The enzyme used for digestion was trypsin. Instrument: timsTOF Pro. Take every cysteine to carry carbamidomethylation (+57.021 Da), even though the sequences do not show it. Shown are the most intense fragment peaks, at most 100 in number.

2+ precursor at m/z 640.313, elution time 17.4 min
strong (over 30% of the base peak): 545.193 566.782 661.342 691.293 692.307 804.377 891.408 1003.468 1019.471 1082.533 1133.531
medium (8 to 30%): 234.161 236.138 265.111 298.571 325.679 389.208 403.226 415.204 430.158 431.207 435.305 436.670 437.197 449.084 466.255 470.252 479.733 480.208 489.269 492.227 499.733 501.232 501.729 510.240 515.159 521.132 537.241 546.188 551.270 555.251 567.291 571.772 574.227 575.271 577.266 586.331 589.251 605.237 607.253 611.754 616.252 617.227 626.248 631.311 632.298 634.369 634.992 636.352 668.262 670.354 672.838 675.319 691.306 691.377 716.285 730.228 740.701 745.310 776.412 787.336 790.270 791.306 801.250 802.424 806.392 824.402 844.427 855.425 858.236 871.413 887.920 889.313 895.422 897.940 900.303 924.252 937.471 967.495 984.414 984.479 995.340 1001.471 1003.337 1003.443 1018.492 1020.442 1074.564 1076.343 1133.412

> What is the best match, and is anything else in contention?
* FLQSLHEYDK (confidence 0.99)

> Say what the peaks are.
b(3) = 389.21, y(7)-H2O(2+) = 437.20, b(8)-NH3(2+) = 501.23, y(8)-NH3(2+) = 501.73, y(8)(2+) = 510.24, internal-HEYD = 545.19, y(9)(2+) = 566.78, p-H2O(2+) = 631.31, y(5) = 691.31, y(6) = 804.38, b(7) = 855.43, y(7) = 891.41, b(8)-NH3 = 1001.47, b(8) = 1018.49, y(8) = 1019.47, b(9) = 1133.53

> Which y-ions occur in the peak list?
y5, y6, y7, y8 and y9.

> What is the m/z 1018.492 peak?
The ion b(8) accounts for m/z 1018.492: the first 8 residues (FLQSLHEY), charge 1+.

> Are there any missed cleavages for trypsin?
No missed sites.